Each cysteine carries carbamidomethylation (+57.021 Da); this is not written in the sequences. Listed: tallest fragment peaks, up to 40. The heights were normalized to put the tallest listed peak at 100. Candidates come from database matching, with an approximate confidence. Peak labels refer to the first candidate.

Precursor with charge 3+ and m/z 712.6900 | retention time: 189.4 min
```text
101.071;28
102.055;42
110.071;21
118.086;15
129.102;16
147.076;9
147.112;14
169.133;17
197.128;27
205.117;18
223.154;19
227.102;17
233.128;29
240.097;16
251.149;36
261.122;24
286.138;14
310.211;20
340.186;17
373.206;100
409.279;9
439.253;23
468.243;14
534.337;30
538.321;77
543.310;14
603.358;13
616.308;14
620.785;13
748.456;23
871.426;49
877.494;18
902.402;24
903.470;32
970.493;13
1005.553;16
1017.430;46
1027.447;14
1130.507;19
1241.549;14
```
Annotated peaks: {"101.071": "Q immonium", "102.055": "E immonium", "129.102": "y1-18", "147.112": "y1", "169.133": "a2", "197.128": "b2", "227.102": "int EP", "286.138": "int DGL", "310.211": "b3", "340.186": "int EPL", "373.206": "y3", "409.279": "b4", "439.253": "int IVEP", "468.243": "int PLEQ", "538.321": "b5", "543.310": "y5", "620.785": "y11-18(2+)", "748.456": "b7", "877.494": "b8", "902.402": "y8", "1005.553": "b9", "1017.430": "y9", "1130.507": "y10", "1241.549": "y11-17"}
Sequence: PVIVEPLEQLDDEDGLPEK as its M+1 isotope, 85% or PVIVEPLEQ[+0.9840]LDDEDGLPEK, 5%
A deamidated peptide is hard to tell from a heavier isotope of the unmodified one.
Modifications: none
Chemical formula: C94H151N21O35
Protein match: Splicing factor, proline- and glutamine-rich (SFPQ, P23246)
Residues: 444-462
Protein's organism: Homo sapiens
Measured neutral mass: 2135.048 Da (M+1 peak)
Order not shown by the fragments: P1-V2, P6-L7, D12-D14, G15-L16, P17-E18

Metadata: The sample analysed here came from Homo sapiens. K562 nuclei, UV-crosslinked (0.4 J/cm2) or not; serial poly(A) capture, RNase digestion; trypsin; direct injection or SAX pH fractions (or SCX for nuclear/cytoplasmic proteomes); nanoLC C18 180 min, Q Exactive Plus, DDA top12. Recorded for this sample: strain: K562; material: nuclei; treatment: UV crosslinking; dose: 0.4 J/cm2 UVC; extract: serial poly(A) RNA interactome capture; method: nanoLC-MS/MS Q Exactive Plus, data-dependent; fraction: strong anion exchange pH 3. Cleaved with trypsin. Fragmentation mode: HCD.